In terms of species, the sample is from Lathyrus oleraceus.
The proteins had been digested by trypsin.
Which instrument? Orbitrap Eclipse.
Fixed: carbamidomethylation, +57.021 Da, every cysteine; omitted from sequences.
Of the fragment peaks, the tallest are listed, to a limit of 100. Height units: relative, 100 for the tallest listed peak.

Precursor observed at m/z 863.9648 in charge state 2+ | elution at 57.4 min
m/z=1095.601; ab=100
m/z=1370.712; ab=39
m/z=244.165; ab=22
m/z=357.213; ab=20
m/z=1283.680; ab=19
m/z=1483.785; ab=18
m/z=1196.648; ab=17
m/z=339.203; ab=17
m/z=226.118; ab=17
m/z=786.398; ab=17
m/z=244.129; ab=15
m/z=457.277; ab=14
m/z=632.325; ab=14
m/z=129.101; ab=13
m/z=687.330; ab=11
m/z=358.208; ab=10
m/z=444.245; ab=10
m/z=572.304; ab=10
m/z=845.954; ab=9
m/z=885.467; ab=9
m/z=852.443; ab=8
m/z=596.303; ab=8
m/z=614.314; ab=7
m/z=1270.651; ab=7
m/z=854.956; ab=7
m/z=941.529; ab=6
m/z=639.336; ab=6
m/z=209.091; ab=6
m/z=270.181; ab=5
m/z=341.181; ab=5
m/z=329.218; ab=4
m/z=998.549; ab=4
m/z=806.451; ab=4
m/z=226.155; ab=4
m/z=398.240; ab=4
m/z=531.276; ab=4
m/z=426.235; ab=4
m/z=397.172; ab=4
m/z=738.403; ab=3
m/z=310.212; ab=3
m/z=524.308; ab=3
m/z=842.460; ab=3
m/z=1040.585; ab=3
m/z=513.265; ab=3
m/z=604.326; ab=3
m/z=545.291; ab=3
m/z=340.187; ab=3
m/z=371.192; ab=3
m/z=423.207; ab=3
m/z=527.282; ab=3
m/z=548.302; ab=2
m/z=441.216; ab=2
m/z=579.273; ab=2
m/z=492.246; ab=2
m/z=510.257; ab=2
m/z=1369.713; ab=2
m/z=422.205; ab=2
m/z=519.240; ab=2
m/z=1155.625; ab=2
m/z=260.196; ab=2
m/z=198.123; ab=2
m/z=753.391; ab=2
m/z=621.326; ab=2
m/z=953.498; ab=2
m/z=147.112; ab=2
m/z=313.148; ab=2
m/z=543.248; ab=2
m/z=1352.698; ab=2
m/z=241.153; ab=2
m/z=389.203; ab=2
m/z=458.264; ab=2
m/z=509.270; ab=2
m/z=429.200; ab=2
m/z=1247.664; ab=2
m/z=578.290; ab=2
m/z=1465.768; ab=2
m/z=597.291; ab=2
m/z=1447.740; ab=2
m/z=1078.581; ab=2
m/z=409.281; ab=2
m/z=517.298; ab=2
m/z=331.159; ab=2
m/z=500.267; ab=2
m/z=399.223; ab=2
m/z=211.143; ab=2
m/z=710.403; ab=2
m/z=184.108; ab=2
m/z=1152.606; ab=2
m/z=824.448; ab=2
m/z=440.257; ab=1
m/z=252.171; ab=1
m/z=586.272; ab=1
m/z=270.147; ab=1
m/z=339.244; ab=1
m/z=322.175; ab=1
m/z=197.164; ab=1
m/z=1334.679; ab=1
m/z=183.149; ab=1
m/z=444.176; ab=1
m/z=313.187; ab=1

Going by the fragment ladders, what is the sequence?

The 2+ precursor at m/z 863.9648 corresponds to a neutral mass of 1725.915 Da.

The y series goes from the C-terminus, and its starting value is water plus a proton (19.018):
y1 147.112: +128.094 = K
y2 244.165: +97.053 = P
y3 358.208: +114.043 = N
y4 457.277: +99.069 = V
y5 572.304: +115.027 = D
y6 687.330: +115.026 = D
y7 786.398: +99.068 = V
y8 885.467: +99.069 = V
y9 998.549: +113.082 = L/I
y10 1095.601: +97.052 = P
y11 1196.648: +101.047 = T
y12 1283.680: +87.032 = S
y13 1370.712: +87.032 = S
End of the y ladder to MH+: 356.21 = unidentified residues

b ions: N-terminus first, starting mass one proton (1.007):
b2 244.129: +243.122 = perhaps D + K, or R + S (order unknown)
b3 357.213: +113.084 = L/I
b4 444.245: +87.032 = S
b5 531.276: +87.031 = S
b6 632.325: +101.049 = T
b8 842.460: +210.135 = perhaps L/I + P (order unknown)
b9 941.529: +99.069 = V
b11 1155.625: +214.096 = perhaps D + V (order unknown)
b12 1270.651: +115.026 = D
b13 1369.713: +99.062 = V
Delta mass, final b ion to full peptide (MH+ minus water): 339.20 = unidentified residues

Reading, N- to C-terminus: [243.122 Da]LSSTPLVVDDVNPK (unresolved stretches are given as masses). I and L are not distinguished.

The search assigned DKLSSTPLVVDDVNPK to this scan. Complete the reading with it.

243.122: DK, 243.122 by calculation
Whole peptide: calculated 1725.915 Da, measured 1725.915.

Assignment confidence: firm, 99%
Fragment annotation: 1095.601 [y10], 1370.712 [y13], 244.165 [y2], 357.213 [b3], 1283.680 [y12], 1196.648 [y11], 339.203 [b3-H2O], 226.118 [b2-H2O], 786.398 [y7], 244.129 [b2], 457.277 [y4], 632.325 [b6], 129.101 [y1-H2O], 687.330 [y6], 358.208 [y3], 444.245 [b4], 572.304 [y5], 885.467 [y8], 614.314 [b6-H2O], 1270.651 [b12], 854.956 [p-H2O^2], 941.529 [b9], 639.336 [internal PLVVDD], 341.181 [y3-NH3], 329.218 [a3], 998.549 [y9], 806.451 [y15^2], 226.155 [y2-H2O], 531.276 [b5], 426.235 [b4-H2O], 310.212 [internal PLV], 524.308 [internal PLVVD], 842.460 [b8], 513.265 [b5-H2O], 604.326 [a6], 340.187 [b3-NH3], 548.302 [y10^2], 1369.713 [b13], 1155.625 [b11], 147.112 [y1], 1352.698 [b13-NH3], 389.203 [internal LSST], 429.200 [internal VVDD], 1078.581 [y10-NH3], 409.281 [internal PLVV], 399.223 [internal STPL], 211.143 [internal PL], 824.448 [b8-H2O], 183.149 [internal PL-CO]